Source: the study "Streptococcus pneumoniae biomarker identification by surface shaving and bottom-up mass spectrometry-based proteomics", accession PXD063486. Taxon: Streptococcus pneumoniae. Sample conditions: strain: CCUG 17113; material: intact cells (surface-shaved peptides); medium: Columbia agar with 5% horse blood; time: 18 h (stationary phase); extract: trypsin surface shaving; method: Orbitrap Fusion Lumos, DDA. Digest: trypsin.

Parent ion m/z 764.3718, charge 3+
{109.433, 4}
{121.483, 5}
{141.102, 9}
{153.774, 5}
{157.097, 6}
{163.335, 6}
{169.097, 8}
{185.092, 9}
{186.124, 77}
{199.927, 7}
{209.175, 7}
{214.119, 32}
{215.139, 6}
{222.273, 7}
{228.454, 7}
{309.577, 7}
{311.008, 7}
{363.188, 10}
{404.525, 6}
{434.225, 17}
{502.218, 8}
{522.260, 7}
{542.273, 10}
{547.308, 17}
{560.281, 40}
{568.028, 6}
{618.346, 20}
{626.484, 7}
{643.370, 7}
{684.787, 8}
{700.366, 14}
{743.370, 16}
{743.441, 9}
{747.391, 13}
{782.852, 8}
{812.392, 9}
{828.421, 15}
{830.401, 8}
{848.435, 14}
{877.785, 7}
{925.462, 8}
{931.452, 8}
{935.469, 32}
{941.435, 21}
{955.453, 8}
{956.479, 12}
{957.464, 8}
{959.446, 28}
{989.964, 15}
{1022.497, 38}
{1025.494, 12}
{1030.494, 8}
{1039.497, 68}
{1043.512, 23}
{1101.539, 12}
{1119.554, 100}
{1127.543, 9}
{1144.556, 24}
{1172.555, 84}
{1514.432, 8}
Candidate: NVVERTEQSEPSSTEAIASEK - 0.99
Mods: none | Theoretical neutral mass: 2290.0925 Da | Matched intensity: 71% | Bond coverage: 14 of 20 | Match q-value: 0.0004 | Order not fixed by the main ion series: N1-V2, E4-E7, S19-K21
What each peak is:
{109.433, 4} unassigned
{121.483, 5} unassigned
{141.102, 9} unassigned
{153.774, 5} unassigned
{157.097, 6} internal PS-CO
{163.335, 6} unassigned
{169.097, 8} unassigned
{185.092, 9} internal PS
{186.124, 77} a2
{199.927, 7} unassigned
{209.175, 7} unassigned
{214.119, 32} b2
{215.139, 6} unassigned
{222.273, 7} unassigned
{228.454, 7} unassigned
{309.577, 7} unassigned
{311.008, 7} unassigned
{363.188, 10} y3
{404.525, 6} unassigned
{434.225, 17} y4
{502.218, 8} internal PSSTE
{522.260, 7} b9 2+
{542.273, 10} unassigned
{547.308, 17} y5
{560.281, 40} y11 2+
{568.028, 6} unassigned
{618.346, 20} y6
{626.484, 7} unassigned
{643.370, 7} unassigned
{684.787, 8} unassigned
{700.366, 14} unassigned
{743.370, 16} unassigned
{743.441, 9} unassigned
{747.391, 13} y7
{782.852, 8} unassigned
{812.392, 9} unassigned
{828.421, 15} b7
{830.401, 8} unassigned
{848.435, 14} y8
{877.785, 7} unassigned
{925.462, 8} unassigned
{931.452, 8} unassigned
{935.469, 32} y9
{941.435, 21} unassigned
{955.453, 8} unassigned
{956.479, 12} b8
{957.464, 8} unassigned
{959.446, 28} unassigned
{989.964, 15} y18 2+
{1022.497, 38} y10
{1025.494, 12} b9-H2O
{1030.494, 8} y19-H2O 2+
{1039.497, 68} y19 2+
{1043.512, 23} b9
{1101.539, 12} y11-H2O
{1119.554, 100} y11
{1127.543, 9} unassigned
{1144.556, 24} a10
{1172.555, 84} b10
{1514.432, 8} unassigned